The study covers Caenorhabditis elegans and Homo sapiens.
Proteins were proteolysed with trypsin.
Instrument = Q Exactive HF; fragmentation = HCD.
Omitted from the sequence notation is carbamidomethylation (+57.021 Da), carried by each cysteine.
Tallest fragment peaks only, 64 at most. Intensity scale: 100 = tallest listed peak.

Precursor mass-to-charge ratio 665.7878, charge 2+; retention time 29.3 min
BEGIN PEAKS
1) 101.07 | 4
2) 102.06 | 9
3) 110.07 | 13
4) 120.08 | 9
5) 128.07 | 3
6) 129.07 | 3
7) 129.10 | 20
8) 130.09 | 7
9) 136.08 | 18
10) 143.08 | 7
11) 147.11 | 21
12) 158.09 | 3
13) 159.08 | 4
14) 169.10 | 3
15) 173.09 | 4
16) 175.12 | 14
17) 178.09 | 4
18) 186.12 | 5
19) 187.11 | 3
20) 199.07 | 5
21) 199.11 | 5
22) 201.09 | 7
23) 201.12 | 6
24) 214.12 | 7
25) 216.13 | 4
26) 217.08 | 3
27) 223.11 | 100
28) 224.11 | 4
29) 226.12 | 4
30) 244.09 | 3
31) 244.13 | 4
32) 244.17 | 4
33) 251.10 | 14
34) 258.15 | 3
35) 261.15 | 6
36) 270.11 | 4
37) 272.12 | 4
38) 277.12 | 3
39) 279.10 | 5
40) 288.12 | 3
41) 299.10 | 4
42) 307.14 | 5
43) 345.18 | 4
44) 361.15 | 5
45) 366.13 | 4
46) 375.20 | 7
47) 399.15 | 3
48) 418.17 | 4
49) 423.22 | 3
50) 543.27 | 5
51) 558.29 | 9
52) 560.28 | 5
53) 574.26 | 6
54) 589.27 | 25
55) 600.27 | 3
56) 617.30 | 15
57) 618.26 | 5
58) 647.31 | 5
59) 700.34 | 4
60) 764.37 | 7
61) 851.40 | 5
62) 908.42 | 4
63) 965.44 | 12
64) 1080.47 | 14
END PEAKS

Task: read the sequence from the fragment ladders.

The precursor ion at m/z 665.7878 carries charge 2+, so its neutral mass is 1329.561 Da.

y series from the C-terminal end, starting value H2O + H+ (19.018):
y1 147.11: +128.09 = K
y2 261.15: +114.04 = N
y3 375.20: +114.05 = N
y5 560.28: +185.08 = a gap that could be A + N, or G + Q
y6 617.30: +57.02 = G
y7 764.37: +147.07 = F
y8 851.40: +87.03 = S
y9 908.42: +57.02 = G
y10 965.44: +57.02 = G
y11 1080.47: +115.03 = D
Beyond the last y ion, up to the whole peptide (MH+): 250.10 = a gap that could be S + Y

For the b series, read from the N-terminus and start from a proton (1.007):
b2 251.10: +250.09 = a gap that could be S + Y
b3 366.13: +115.03 = D

These singly charged ions give only part of the sequence: [250.09]DGGSFG[185.08]NNK.

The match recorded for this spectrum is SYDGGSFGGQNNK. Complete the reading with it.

Gap 250.09 -> SY (250.095)
Gap 185.08 -> GQ (185.080)
Whole peptide: calculated 1329.559 Da, measured 1329.561.

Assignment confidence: almost certain, 99%
Annotated peaks:
- a2, 223.11
- y1, 147.11
- y1-H2O, 129.10
- immonium Y, 136.08
- y6, 617.30
- b2, 251.10
- y11, 1080.47
- y10, 965.44
- immonium F, 120.08
- y7, 764.37
- y3, 375.20
- y1-NH3, 130.09
- y2, 261.15
- internal YD, 279.10
- y8, 851.40
- y5, 560.28
- b3, 366.13
- y9, 908.42
- immonium Q, 101.07
- y2-NH3, 244.13
- y6-NH3, 600.27